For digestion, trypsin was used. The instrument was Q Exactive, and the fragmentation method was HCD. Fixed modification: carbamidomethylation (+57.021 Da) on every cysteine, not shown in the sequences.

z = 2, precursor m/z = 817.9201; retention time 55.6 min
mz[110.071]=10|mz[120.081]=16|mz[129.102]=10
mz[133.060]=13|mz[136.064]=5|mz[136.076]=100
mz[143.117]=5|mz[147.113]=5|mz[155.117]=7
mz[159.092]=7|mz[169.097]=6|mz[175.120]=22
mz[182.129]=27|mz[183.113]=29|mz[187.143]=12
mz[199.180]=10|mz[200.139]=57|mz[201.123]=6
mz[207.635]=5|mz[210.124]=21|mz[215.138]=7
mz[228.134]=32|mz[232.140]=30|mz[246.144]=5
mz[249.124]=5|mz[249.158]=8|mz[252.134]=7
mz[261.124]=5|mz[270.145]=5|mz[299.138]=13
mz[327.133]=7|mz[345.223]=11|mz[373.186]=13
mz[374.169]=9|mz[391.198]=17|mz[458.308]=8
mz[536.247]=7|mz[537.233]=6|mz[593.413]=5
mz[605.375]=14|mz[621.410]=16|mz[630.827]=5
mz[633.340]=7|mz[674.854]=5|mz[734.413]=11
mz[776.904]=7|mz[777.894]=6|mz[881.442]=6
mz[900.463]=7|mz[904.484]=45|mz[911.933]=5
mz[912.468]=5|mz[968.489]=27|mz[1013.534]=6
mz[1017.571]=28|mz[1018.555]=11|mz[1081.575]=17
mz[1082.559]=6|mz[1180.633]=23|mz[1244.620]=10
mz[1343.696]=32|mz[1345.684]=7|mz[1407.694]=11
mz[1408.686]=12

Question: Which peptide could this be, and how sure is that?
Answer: QVYYLSM(ox)EFLIGR
P(correct): 99%

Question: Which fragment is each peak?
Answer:
y1: 175.12
y2: 232.14
y3: 345.22
y4: 458.31
y5: 605.38
y6: 734.41
y7: 881.44
y8: 968.49
y9: 1081.58
y10: 1244.62
y11: 1407.69
b2: 228.13
b3: 391.20
y8-CH4SO: 904.48
y9-CH4SO: 1017.57
y10-CH4SO: 1180.63
y11-CH4SO: 1343.70
b2-H2O: 210.12
b3-H2O: 373.19
b3-NH3: 374.17
b4-H2O: 536.25
b4-NH3: 537.23
a2: 200.14
int LS-H2O: 183.11
int LS: 201.12
int YY-CO: 299.14
int YY: 327.13
immonium F: 120.08
immonium Y: 136.08
y11 13C: 1408.69